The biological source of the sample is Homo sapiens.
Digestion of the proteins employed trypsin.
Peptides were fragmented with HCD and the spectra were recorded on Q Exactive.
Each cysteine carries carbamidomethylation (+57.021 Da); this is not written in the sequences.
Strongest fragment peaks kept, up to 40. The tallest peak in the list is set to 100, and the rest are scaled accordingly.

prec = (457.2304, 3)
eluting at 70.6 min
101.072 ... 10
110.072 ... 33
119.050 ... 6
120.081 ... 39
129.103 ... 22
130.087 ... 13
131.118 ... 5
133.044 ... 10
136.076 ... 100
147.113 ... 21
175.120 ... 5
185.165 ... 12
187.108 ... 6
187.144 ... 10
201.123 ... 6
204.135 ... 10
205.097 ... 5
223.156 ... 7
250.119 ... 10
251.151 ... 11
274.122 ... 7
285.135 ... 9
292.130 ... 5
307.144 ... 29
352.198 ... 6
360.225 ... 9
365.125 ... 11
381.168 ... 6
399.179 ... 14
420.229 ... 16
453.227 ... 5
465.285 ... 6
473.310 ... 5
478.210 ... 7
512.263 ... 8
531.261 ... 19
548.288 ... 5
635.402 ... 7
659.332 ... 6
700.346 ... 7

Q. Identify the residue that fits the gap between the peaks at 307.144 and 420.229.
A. Gap: 113.085 | Match: leucine or isoleucine (L/I) | Residue mass: 113.084

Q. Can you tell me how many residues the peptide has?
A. Residue count: 10.

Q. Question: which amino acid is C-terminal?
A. Residue: lysine (K).

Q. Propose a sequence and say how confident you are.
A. NFHIFYQICK
Certainty: 0.99

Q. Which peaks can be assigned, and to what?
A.
  147.113 y1
  307.144 y2
  420.229 y3
  548.288 y4
  399.179 b3
  512.263 b4
  659.332 b5
  129.103 y1-H2O
  130.087 y1-NH3
  531.261 y4-NH3
  381.168 b3-H2O
  223.156 internal HI-CO
  251.151 internal HI
  274.122 internal IC
  285.135 internal FH
  292.130 internal YQ
  101.072 imm. Q
  110.072 imm. H
  120.081 imm. F
  133.044 imm. C(cam)
  136.076 imm. Y

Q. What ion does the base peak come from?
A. The annotation at m/z 136.076 is imm. Y, which stands for the immonium ion of tyrosine.

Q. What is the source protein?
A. Unconventional myosin-XIX (MYO19, Q96H55), residues 234 to 243.

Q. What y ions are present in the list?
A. y1, y2, y3 and y4.